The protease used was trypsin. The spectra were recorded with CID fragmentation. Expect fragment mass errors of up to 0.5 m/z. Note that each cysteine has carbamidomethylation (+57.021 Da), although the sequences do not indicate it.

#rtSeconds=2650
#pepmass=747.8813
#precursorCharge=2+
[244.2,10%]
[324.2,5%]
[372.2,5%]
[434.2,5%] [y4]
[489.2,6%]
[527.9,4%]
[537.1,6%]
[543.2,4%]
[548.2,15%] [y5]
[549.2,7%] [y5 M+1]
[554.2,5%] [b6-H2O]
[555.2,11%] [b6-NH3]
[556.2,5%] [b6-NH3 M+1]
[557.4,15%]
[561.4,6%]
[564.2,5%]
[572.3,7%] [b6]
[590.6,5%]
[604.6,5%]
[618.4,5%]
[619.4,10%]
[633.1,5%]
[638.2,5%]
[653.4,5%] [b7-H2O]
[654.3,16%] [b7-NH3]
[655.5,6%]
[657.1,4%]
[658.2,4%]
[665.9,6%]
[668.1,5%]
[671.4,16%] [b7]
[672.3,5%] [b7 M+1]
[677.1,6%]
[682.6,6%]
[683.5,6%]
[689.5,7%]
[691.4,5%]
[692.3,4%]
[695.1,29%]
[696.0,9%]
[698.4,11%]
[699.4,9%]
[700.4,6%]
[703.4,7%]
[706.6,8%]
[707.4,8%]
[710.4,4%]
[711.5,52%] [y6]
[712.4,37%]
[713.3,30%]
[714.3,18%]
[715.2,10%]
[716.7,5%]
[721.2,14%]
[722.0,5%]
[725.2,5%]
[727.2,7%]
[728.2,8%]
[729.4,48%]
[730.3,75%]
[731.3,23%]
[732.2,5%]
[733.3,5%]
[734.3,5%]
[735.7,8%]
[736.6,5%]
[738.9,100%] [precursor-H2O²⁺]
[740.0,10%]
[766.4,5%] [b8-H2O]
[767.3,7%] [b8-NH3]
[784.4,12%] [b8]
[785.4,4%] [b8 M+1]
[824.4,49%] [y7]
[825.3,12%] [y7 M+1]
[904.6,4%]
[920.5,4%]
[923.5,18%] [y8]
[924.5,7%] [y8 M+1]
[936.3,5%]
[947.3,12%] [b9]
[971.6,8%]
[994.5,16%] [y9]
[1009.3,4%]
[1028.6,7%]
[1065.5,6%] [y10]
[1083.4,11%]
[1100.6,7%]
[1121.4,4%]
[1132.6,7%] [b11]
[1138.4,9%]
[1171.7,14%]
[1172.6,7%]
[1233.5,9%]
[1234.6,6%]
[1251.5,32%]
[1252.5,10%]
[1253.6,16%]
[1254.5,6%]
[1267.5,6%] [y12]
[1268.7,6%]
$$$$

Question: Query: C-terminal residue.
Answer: Arginine, written R.

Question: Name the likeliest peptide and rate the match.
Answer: QVDSAAVLYNASTR
Probability correct: 0.99

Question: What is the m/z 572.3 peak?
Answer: The ion at m/z 572.3 is b6, corresponding to the first 6 residues (QVDSAA), charge 1+.